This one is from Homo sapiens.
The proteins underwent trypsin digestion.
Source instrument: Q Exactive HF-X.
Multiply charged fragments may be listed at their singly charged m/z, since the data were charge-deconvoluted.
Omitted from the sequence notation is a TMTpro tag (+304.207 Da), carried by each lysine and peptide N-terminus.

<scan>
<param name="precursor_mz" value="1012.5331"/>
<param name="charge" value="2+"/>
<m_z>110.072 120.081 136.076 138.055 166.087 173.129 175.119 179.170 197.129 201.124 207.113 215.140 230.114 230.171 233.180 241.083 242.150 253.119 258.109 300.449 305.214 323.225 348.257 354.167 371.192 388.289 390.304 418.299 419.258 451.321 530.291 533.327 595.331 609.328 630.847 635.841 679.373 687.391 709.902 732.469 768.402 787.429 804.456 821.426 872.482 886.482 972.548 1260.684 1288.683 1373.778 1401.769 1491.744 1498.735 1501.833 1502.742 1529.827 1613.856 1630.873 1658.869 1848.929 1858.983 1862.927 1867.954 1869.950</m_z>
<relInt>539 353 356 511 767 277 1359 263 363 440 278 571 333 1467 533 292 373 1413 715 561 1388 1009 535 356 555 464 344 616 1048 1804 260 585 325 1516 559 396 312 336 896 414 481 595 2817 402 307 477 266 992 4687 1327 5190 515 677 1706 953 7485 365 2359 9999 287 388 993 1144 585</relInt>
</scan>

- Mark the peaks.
  166.087 -> y1, 253.119 -> y2, 1491.744 -> y14, 418.299 -> b1, 533.327 -> b2, 804.456 -> b4, 972.548 -> b6, 609.328 -> b9(2+), 1288.683 -> b10, 1401.769 -> b11, 1529.827 -> b12, 1658.869 -> b13, 886.482 -> b14(2+), 1858.983 -> b15, 787.429 -> b4-NH3, 635.841 -> b10-H2O(2+), 821.426 -> b13-NH3(2+), 390.304 -> a1, 1260.684 -> a10, 1373.778 -> a11, 1501.833 -> a12, 1630.873 -> a13, 173.129 -> internal-IS-CO, 201.124 -> internal-IS, 230.114 -> internal-GTA, 242.150 -> internal-LQ, 258.109 -> internal-QE, 371.192 -> internal-LQE, 120.081 -> imm(F), 305.214 -> cleaved tag

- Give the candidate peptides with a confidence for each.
  LDRDPASGTALQEISF
Conf.: near certain, 99%

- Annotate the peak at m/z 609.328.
  The signal at m/z 609.328 is annotated b9(2+): the first 9 residues (LDRDPASGT), charge 2+.

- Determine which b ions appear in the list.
  b1, b2, b4, b6, b9, b10, b11, b12, b13, b14 and b15.

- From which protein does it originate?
  Cytoplasmic dynein 1 heavy chain 1 (DYNC1H1, Q14204), residues 262 to 277.

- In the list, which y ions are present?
  y1, y2 and y14.